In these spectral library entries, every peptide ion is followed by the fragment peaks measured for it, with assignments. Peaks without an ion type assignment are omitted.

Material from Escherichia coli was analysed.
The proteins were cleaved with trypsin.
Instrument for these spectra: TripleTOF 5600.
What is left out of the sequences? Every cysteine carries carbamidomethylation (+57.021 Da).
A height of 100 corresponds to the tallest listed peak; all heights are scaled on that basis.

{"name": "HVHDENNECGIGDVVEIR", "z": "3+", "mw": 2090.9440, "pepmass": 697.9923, "MZ": [86.096,110.070,175.122,229.123,288.204,356.186,366.662,417.244,489.226,496.181,516.315,596.735,597.367,615.394,653.283,730.413,732.326,739.299,769.430,787.435,846.356,900.528,947.403,957.545,958.386,975.392,1117.553,1135.415,1192.424,1246.634], "y": [5,4,8,5,10,7,5,4,6,6,10,14,3,11,8,12,8,6,6,100,14,7,7,17,5,25,7,7,7,3], "label": ["imm. L/I","imm. H","y1","internal VE","y2","b3-H2O","b6++","y3","b4","internal HDEN","y4","b10++","y5-H2O","y5","b11++","y6","b6","b13++","y7-H2O","y7","b7","y8","a8","y9","b8-NH3","b8","y10","b9","b10","y11"]}
Estimated probability: 0.99

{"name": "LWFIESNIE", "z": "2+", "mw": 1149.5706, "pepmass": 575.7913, "MZ": [86.099,130.051,148.059,261.147,272.172,300.167,447.246,591.255,704.342,872.442,890.450,1003.525], "y": [42,17,42,36,42,52,75,42,42,33,100,67], "label": ["imm. L/I","y1-H2O","y1","y2","a2","b2","b3","y5","y6","b7-H2O","b7","b8"]}
Estimated probability: 0.95